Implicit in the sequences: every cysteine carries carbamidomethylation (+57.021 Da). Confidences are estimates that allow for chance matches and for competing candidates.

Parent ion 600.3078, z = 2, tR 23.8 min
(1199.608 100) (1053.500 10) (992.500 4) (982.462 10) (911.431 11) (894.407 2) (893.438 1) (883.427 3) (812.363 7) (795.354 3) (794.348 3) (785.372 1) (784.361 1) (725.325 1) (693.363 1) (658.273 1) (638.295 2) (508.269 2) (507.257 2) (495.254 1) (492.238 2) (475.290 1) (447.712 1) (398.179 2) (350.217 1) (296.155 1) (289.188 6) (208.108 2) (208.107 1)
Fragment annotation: none made
Proposed peptide: no reliable match
Precursor neutral mass: 1198.601 Da

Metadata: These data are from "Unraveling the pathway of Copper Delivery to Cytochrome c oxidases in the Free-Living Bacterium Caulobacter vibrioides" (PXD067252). Species of origin: Caulobacter vibrioides NA1000. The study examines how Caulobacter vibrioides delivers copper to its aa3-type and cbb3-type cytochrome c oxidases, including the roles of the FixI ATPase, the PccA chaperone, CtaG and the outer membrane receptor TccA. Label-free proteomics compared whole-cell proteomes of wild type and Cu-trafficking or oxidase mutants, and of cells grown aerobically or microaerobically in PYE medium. Sample details: strain: NA1000; material: whole cells. Cleavage enzyme: trypsin. Instrument | timsTOF Pro.